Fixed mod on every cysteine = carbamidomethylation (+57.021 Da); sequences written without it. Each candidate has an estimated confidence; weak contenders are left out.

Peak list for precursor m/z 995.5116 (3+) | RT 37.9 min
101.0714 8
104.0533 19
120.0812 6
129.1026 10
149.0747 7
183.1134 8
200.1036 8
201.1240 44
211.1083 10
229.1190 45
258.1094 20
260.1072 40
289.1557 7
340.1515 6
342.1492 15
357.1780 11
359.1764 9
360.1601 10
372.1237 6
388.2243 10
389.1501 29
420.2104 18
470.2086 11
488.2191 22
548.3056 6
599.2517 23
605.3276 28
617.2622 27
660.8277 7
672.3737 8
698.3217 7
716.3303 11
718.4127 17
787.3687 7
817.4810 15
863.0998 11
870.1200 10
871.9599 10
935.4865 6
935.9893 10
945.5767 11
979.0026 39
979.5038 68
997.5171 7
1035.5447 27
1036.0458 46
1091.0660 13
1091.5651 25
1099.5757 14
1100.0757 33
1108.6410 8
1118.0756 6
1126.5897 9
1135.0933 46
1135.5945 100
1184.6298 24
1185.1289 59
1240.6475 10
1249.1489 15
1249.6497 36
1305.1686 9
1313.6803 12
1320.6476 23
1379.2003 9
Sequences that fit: {"EVMQEVAQLSQFDEELYKVIGKGSEK": "secure, 99%"}
Modified residues: none
Chemical formula: C131H210N32O45S
Error: +9.4 ppm
Explained intensity: 87%
Residues whose order the peaks leave open: E1-V2, Q11-L16, G23-K26
Assignments: y(4) at 420.2104; y(5) at 548.3056; y(6) at 605.3276; y(7) at 718.4127; y(8) at 817.4810; y(9) at 945.5767; y(10) at 1108.6410; y(16)^2 at 935.4865; y(17)^2 at 979.0026; y(18)^2 at 1035.5447; y(19)^2 at 1099.5757; y(20)^2 at 1135.0933; y(21)^2 at 1184.6298; y(22)^2 at 1249.1489; b(2) at 229.1190; b(3) at 360.1601; b(4) at 488.2191; b(5) at 617.2622; b(6) at 716.3303; b(7) at 787.3687; y(1)-18 at 129.1026; y(19)-17^2 at 1091.0660; y(20)-17^2 at 1126.5897; b(2)-18 at 211.1083; b(3)-18 at 342.1492; b(4)-18 at 470.2086; b(5)-18 at 599.2517; b(6)-18 at 698.3217; a(2) at 201.1240; int. AQ at 200.1036; int. QE at 258.1094; int. MQ at 260.1072; int. QEV at 357.1780; int. VMQ at 359.1764; int. MQE at 389.1501; Q immonium at 101.0714; M immonium at 104.0533; F immonium at 120.0812; y(16)^2 iso1 at 935.9893; y(17)^2 iso1 at 979.5038; y(18)^2 iso1 at 1036.0458; y(19)-17^2 iso1 at 1091.5651; y(19)^2 iso1 at 1100.0757; y(20)^2 iso1 at 1135.5945; y(21)^2 iso1 at 1185.1289; y(22)^2 iso1 at 1249.6497

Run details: The sample is from Homo sapiens. Sample details: clinical group: histologically normal; time: fetal; material: ovary; extract: basic reversed-phase peptide fractionation; method: basic reversed-phase fractionation, LTQ Orbitrap Velos; fraction: 18. The protease here was trypsin. Fragmentation was done with HCD.